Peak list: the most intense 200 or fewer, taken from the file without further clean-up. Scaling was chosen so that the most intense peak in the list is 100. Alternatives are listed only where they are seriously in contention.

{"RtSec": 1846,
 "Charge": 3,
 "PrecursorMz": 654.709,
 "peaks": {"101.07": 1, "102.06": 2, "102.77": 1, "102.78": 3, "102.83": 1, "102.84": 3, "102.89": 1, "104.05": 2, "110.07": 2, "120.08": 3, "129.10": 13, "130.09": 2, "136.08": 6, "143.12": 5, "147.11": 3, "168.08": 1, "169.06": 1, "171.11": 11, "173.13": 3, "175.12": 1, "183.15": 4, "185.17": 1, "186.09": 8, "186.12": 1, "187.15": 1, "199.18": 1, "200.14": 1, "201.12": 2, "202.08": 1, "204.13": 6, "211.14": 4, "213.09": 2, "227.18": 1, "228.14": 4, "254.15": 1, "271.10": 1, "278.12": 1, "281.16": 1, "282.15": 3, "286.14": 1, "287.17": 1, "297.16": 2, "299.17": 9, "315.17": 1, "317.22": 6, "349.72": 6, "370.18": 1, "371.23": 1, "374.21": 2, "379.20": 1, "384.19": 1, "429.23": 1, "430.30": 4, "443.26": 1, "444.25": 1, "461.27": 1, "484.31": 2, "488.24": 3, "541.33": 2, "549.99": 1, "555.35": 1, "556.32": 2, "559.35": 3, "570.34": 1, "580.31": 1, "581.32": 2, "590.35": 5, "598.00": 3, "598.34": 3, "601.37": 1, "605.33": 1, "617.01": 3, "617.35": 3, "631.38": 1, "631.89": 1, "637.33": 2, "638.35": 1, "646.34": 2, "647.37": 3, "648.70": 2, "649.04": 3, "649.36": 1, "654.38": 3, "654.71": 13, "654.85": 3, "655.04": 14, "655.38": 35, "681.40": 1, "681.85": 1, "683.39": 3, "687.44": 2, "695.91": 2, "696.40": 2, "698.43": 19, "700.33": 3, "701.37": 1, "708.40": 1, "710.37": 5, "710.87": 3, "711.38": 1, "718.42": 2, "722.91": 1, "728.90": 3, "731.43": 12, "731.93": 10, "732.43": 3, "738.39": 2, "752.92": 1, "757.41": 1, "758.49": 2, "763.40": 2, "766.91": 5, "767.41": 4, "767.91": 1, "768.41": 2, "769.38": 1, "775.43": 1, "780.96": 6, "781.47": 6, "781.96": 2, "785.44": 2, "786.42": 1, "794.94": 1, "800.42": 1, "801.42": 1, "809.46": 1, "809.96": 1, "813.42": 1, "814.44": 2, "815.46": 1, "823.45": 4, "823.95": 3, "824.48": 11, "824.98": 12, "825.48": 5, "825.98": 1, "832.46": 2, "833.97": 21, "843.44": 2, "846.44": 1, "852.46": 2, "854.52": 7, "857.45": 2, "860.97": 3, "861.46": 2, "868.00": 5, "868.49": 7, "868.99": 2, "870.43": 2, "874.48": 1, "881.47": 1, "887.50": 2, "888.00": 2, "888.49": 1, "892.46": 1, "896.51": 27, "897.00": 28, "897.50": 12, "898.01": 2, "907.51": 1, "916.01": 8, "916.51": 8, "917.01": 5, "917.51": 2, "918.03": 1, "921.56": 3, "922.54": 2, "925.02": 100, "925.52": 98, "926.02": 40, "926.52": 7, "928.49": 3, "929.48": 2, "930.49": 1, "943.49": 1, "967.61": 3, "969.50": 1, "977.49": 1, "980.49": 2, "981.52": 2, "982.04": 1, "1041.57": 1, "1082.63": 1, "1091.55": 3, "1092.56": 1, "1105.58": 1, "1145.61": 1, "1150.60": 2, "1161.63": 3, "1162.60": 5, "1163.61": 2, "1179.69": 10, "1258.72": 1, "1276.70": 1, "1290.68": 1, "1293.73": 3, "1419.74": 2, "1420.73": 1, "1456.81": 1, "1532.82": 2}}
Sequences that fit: {"IGGSSVAERLAYAKEILGK": "99%"}
PTMs: none
Matched intensity: 64%
Backbone bonds with an ion: 17 of 18
From protein: Large ribosomal subunit protein uL3 (rpl3, Q6LX10)
Neutral mass: 1961.105 Da
Labelled peaks: 102.06 (imm(E)) | 129.10 (y1-H2O) | 130.09 (y1-NH3) | 136.08 (imm(Y)) | 143.12 (a2) | 147.11 (y1) | 171.11 (b2) | 186.12 (y2-H2O) | 199.18 (internal-IL-CO) | 200.14 (a3) | 202.08 (internal-GGS) | 204.13 (y2) | 227.18 (internal-IL) | 228.14 (b3) | 287.17 (a4) | 297.16 (b4-H2O) | 315.17 (b4) | 317.22 (y3) | 371.23 (y7-NH3++) | 384.19 (b5-H2O) | 429.23 (b9++) | 430.30 (y4) | 461.27 (y8++) | 484.31 (internal-KEIL) | 541.33 (y5-H2O) | 559.35 (y5) | 617.01 (y18+++) | 617.35 (y18+++ isotope) | 631.38 (y11++) | 631.89 (y11++ isotope) | 638.35 (b13++) | 648.70 (parent-H2O+++) | 649.04 (parent-NH3+++) | 654.71 (parent+++) | 655.04 (parent+++ isotope) | 687.44 (y6) | 695.91 (y12++) | 722.91 (y13-NH3++) | 731.43 (y13++) | 731.93 (y13++ isotope) | 732.43 (y13++ 2nd isotope) | 758.49 (y7) | 766.91 (b15++) | 767.41 (b15++ isotope) | 767.91 (b15++ 2nd isotope) | 780.96 (y14++) | 781.47 (y14++ isotope) | 814.44 (b16-H2O++) | 815.46 (y15-H2O++) | 823.45 (b16++) | 823.95 (b16++ isotope) | 824.48 (y15++) | 824.98 (y15++ isotope) | 825.48 (y15++ 2nd isotope) | 825.98 (y15++ 3rd isotope) | 857.45 (b9) | 868.00 (y16++) | 868.49 (y16++ isotope) | 868.99 (y16++ 2nd isotope) | 887.50 (y17-H2O++) | 888.00 (y17-NH3++) | 896.51 (y17++) | 897.00 (y17++ isotope) | 897.50 (y17++ 2nd isotope) | 898.01 (y17++ 3rd isotope) | 916.01 (y18-H2O++) | 916.51 (y18-H2O++ isotope) | 917.01 (y18-H2O++ 2nd isotope) | 917.51 (y18-H2O++ 3rd isotope) | 921.56 (y8) | 925.02 (y18++) | 925.52 (y18++ isotope) | 926.02 (y18++ 2nd isotope) | 926.52 (y18++ 3rd isotope) | 1041.57 (b11) | 1532.82 (b15)
Apparently also in the isolation window: QGIPLYNPDIGVPLGQRK [z=3] - 186.09 (b2) | 299.17 (b3) | 698.43 (y6) | 786.42 (b7) | 854.52 (y8) | 967.61 (y9) | 1179.69 (y11) | 1293.73 (y12) | 1456.81 (y13)

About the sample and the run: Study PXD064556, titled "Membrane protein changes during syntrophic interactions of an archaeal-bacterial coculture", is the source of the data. The study's record names Nitratidesulfovibrio vulgaris str. Hildenborough and Methanococcus maripaludis S2. The sample: treatment: monoculture; material: whole cells; medium: CCMA medium, anaerobic, 37 °C; time: stationary phase. The digest was prepared with trypsin. The instrument in this experiment was Orbitrap Exploris 480; ions were fragmented by HCD.